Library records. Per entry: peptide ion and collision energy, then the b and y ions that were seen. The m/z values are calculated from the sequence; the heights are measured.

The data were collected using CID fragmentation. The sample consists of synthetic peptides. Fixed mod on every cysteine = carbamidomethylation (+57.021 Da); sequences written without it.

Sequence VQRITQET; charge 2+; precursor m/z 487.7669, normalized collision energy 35
  mass 228.1343 h 0.02 annotation b2+
  mass 377.1667 h 0.06 annotation y3+
  mass 384.2354 h 0.05 annotation b3+
  mass 428.2378 h 0.29 annotation b7++
  mass 438.2327 h 0.03 annotation y7++
  mass 478.2144 h 1.00 annotation y4+
  mass 497.3195 h 0.10 annotation b4+
  mass 591.2985 h 0.01 annotation y5+
  mass 598.3671 h 0.11 annotation b5+
  mass 726.4257 h 0.10 annotation b6+
  mass 747.3995 h 0.09 annotation y6+
  mass 855.4683 h 0.02 annotation b7+

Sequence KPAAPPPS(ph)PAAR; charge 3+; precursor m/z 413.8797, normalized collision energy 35
  mass 159.1002 h 0.02 annotation y3++
  mass 175.1190 h 1.00 annotation y1+
  mass 184.6183 h 0.01 annotation b4++
  mass 207.6266 h 0.16 annotation y4++
  mass 226.1550 h 0.05 annotation b2+
  mass 233.1446 h 0.11 annotation b5++
  mass 246.1561 h 0.15 annotation y2+
  mass 281.6710 h 0.29 annotation b6++
  mass 291.1258 h 0.04 annotation y5++
  mass 297.1921 h 0.06 annotation b3+
  mass 317.1932 h 0.11 annotation y3+
  mass 330.1974 h 0.12 annotation b7++
  mass 339.6522 h 0.07 annotation y6++
  mass 368.2292 h 0.41 annotation b4+
  mass 388.1786 h 0.15 annotation y7++
  mass 436.7049 h 0.49 annotation y8++
  mass 462.2230 h 0.03 annotation b9++
  mass 465.2820 h 0.26 annotation b5+
  mass 472.2235 h 0.07 annotation y9++
  mass 497.7415 h 0.09 annotation b10++
  mass 507.7420 h 0.18 annotation y10++
  mass 533.2601 h 0.07 annotation b11++
  mass 556.2684 h 0.09 annotation y11++
  mass 562.3348 h 0.05 annotation b6+
  mass 581.2443 h 0.11 annotation y5+
  mass 678.2971 h 0.24 annotation y6+
  mass 775.3499 h 0.01 annotation y7+
  mass 826.3859 h 0.03 annotation b8+

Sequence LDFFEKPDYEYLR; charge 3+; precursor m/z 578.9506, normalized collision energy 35
  mass 229.1183 h 0.08 annotation b2+
  mass 376.1867 h 0.04 annotation b3+
  mass 451.2664 h 0.04 annotation y3+
  mass 478.2296 h 0.04 annotation y7++
  mass 523.2551 h 0.01 annotation b4+
  mass 542.2771 h 0.08 annotation y8++
  mass 606.7984 h 0.13 annotation y9++
  mass 652.2977 h 0.01 annotation b5+
  mass 680.3326 h 0.18 annotation y10++
  mass 743.3723 h 0.01 annotation y5+
  mass 753.8668 h 1.00 annotation y11++
  mass 811.3803 h 0.18 annotation y12++
  mass 955.4520 h 0.03 annotation y7+

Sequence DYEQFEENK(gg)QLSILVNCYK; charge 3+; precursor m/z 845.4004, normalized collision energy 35
  mass 279.0975 h 0.04 annotation b2+
  mass 310.1761 h 0.02 annotation y2+
  mass 408.1401 h 0.06 annotation b3+
  mass 455.2468 h 0.02 annotation y7++
  mass 470.2068 h 0.08 annotation y3+
  mass 498.7628 h 0.01 annotation y8++
  mass 536.1987 h 0.06 annotation b4+
  mass 555.3048 h 0.03 annotation y9++
  mass 584.2497 h 0.44 annotation y4+
  mass 619.3341 h 0.04 annotation y10++
  mass 649.2702 h 0.09 annotation b9++
  mass 683.2672 h 1.00 annotation b5+
  mass 713.2995 h 0.10 annotation b10++
  mass 740.4030 h 0.04 annotation y11++
  mass 769.8416 h 0.43 annotation b11++
  mass 796.4022 h 0.91 annotation y6+
  mass 797.4245 h 0.37 annotation y12++
  mass 812.3098 h 0.12 annotation b6+
  mass 813.3575 h 0.22 annotation b12++
  mass 861.9458 h 0.16 annotation y13++
  mass 869.8996 h 0.07 annotation b13++
  mass 909.4863 h 0.31 annotation y7+
  mass 926.4416 h 0.25 annotation b14++
  mass 941.3523 h 0.08 annotation b7+
  mass 996.5182 h 0.40 annotation y8+
  mass 1000.0013 h 0.12 annotation y15++
  mass 1032.9973 h 0.01 annotation b16++
  mass 1055.3953 h 0.09 annotation b8+
  mass 1064.0306 h 0.15 annotation y16++
  mass 1109.6023 h 0.11 annotation y9+
  mass 1113.0126 h 0.04 annotation b17++
  mass 1128.5519 h 0.13 annotation y17++
  mass 1194.5443 h 0.08 annotation b18++
  mass 1237.6609 h 0.03 annotation y10+
  mass 1297.5331 h 0.05 annotation b9+
  mass 1425.5917 h 0.03 annotation b10+
  mass 1538.6758 h 0.02 annotation b11+

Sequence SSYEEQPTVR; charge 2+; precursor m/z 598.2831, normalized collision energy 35
  mass 175.1190 h 0.02 annotation y1+
  mass 274.1874 h 0.03 annotation y2+
  mass 338.1347 h 0.03 annotation b3+
  mass 375.2350 h 0.03 annotation y3+
  mass 467.1772 h 0.14 annotation b4+
  mass 472.2878 h 1.00 annotation y4+
  mass 554.7671 h 0.03 annotation y9++
  mass 724.2784 h 0.40 annotation b6+
  mass 729.3890 h 0.38 annotation y6+
  mass 821.3312 h 0.02 annotation b7+
  mass 858.4316 h 0.27 annotation y7+
  mass 922.3788 h 0.02 annotation b8+
  mass 1021.4949 h 0.12 annotation y8+

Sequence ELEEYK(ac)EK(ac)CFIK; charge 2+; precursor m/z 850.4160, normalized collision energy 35
  mass 243.1339 h 0.01 annotation b2+
  mass 260.1969 h 0.12 annotation y2+
  mass 372.1765 h 0.07 annotation b3+
  mass 407.2653 h 0.22 annotation y3+
  mass 417.6976 h 0.03 annotation b6++
  mass 482.2189 h 0.04 annotation b7++
  mass 501.2191 h 0.10 annotation b4+
  mass 567.2960 h 0.86 annotation y4+
  mass 600.3101 h 0.16 annotation y8++
  mass 647.2870 h 0.11 annotation b9++
  mass 664.2825 h 0.18 annotation b5+
  mass 664.8314 h 0.15 annotation y9++
  mass 720.8212 h 0.25 annotation b10++
  mass 729.3527 h 0.26 annotation y10++
  mass 737.4015 h 0.90 annotation y5+
  mass 777.3632 h 0.11 annotation b11++
  mass 785.8947 h 0.88 annotation y11++
  mass 834.3880 h 0.46 annotation b6+
  mass 866.4440 h 1.00 annotation y6+
  mass 963.4305 h 0.14 annotation b7+
  mass 1036.5496 h 0.78 annotation y7+
  mass 1133.5361 h 0.41 annotation b8+
  mass 1199.6129 h 0.52 annotation y8+
  mass 1293.5668 h 0.18 annotation b9+
  mass 1328.6555 h 0.33 annotation y9+
  mass 1440.6351 h 0.15 annotation b10+
  mass 1457.6981 h 0.10 annotation y10+
  mass 1553.7192 h 0.61 annotation b11+
  mass 1570.7821 h 0.04 annotation y11+

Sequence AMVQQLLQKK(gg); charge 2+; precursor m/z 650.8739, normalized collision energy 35
  mass 203.0849 h 0.11 annotation b2+
  mass 261.1557 h 0.42 annotation y1+
  mass 302.1533 h 0.09 annotation b3+
  mass 372.2423 h 0.05 annotation y5++
  mass 389.2507 h 0.70 annotation y2+
  mass 430.2119 h 0.10 annotation b4+
  mass 436.2716 h 0.02 annotation y6++
  mass 500.3009 h 0.58 annotation y7++
  mass 517.3093 h 0.47 annotation y3+
  mass 520.7997 h 0.04 annotation b9++
  mass 549.8351 h 0.65 annotation y8++
  mass 558.2704 h 0.19 annotation b5+
  mass 615.3553 h 0.10 annotation y9++
  mass 630.3933 h 1.00 annotation y4+
  mass 671.3545 h 0.34 annotation b6+
  mass 743.4774 h 0.61 annotation y5+
  mass 784.4386 h 0.50 annotation b7+
  mass 871.5359 h 0.49 annotation y6+
  mass 912.4971 h 0.40 annotation b8+
  mass 999.5945 h 0.23 annotation y7+
  mass 1040.5922 h 0.19 annotation b9+
  mass 1098.6630 h 0.09 annotation y8+

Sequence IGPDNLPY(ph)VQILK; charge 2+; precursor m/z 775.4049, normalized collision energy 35
  mass 260.1969 h 0.01 annotation y2+
  mass 373.2809 h 0.02 annotation y3+
  mass 383.1925 h 0.03 annotation b4+
  mass 470.7488 h 0.02 annotation y7++
  mass 497.2354 h 0.04 annotation b5+
  mass 501.3395 h 0.02 annotation y4+
  mass 600.4079 h 0.01 annotation y5+
  mass 610.3195 h 0.08 annotation b6+
  mass 690.3522 h 0.33 annotation y11++
  mass 718.8629 h 0.11 annotation y12++
  mass 843.4376 h 0.02 annotation y6+
  mass 940.4904 h 1.00 annotation y7+
  mass 1049.4703 h 0.02 annotation b9+
  mass 1053.5745 h 0.18 annotation y8+
  mass 1167.6173 h 0.11 annotation y9+
  mass 1177.5289 h 0.04 annotation b10+
  mass 1282.6443 h 0.01 annotation y10+
  mass 1290.6130 h 0.03 annotation b11+
  mass 1403.6970 h 0.02 annotation b12+

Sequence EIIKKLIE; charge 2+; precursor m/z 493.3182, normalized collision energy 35
  mass 148.0604 h 0.01 annotation y1+
  mass 243.1339 h 0.02 annotation b2+
  mass 261.1445 h 0.02 annotation y2+
  mass 372.2549 h 0.04 annotation y6++
  mass 419.7917 h 0.02 annotation b7++
  mass 428.7969 h 0.03 annotation y7++
  mass 484.3130 h 1.00 annotation b4+
  mass 502.3235 h 0.02 annotation y4+
  mass 630.4185 h 0.05 annotation y5+
  mass 725.4920 h 0.02 annotation b6+
  mass 743.5026 h 0.07 annotation y6+
  mass 838.5760 h 0.02 annotation b7+

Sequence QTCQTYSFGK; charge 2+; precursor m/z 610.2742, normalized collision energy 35
  mass 204.1343 h 0.02 annotation y2+
  mass 351.2027 h 0.03 annotation y3+
  mass 438.2347 h 0.09 annotation y4+
  mass 495.7211 h 0.04 annotation y8++
  mass 601.2980 h 1.00 annotation y5+
  mass 702.3457 h 0.06 annotation y6+
  mass 830.4043 h 0.03 annotation y7+
  mass 990.4349 h 0.03 annotation y8+

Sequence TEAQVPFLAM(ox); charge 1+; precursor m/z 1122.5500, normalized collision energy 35
  mass 350.1744 h 0.01 annotation y3+
  mass 529.2617 h 0.02 annotation b5+
  mass 594.2956 h 1.00 annotation y5+
  mass 693.3640 h 0.08 annotation y6+
  mass 773.3828 h 0.05 annotation b7+
  mass 821.4226 h 0.03 annotation y7+
  mass 886.4669 h 0.31 annotation b8+
  mass 892.4597 h 0.06 annotation y8+
  mass 957.5040 h 0.33 annotation b9+

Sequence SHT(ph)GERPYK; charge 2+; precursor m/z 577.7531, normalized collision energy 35
  mass 225.0982 h 0.68 annotation b2+
  mass 310.1761 h 0.02 annotation y2+
  mass 346.6899 h 0.02 annotation y5++
  mass 374.6423 h 0.02 annotation b6++
  mass 375.2007 h 0.06 annotation y6++
  mass 406.1122 h 0.19 annotation b3+
  mass 407.2289 h 0.37 annotation y3+
  mass 423.1687 h 0.01 annotation b7++
  mass 463.1337 h 0.02 annotation b4+
  mass 465.7077 h 0.13 annotation y7++
  mass 504.7004 h 0.19 annotation b8++
  mass 534.2371 h 0.15 annotation y8++
  mass 563.3300 h 0.40 annotation y4+
  mass 592.1763 h 0.16 annotation b5+
  mass 692.3726 h 0.04 annotation y5+
  mass 748.2774 h 0.28 annotation b6+
  mass 749.3940 h 1.00 annotation y6+
  mass 845.3301 h 0.01 annotation b7+
  mass 930.4081 h 0.23 annotation y7+
  mass 1008.3935 h 0.08 annotation b8+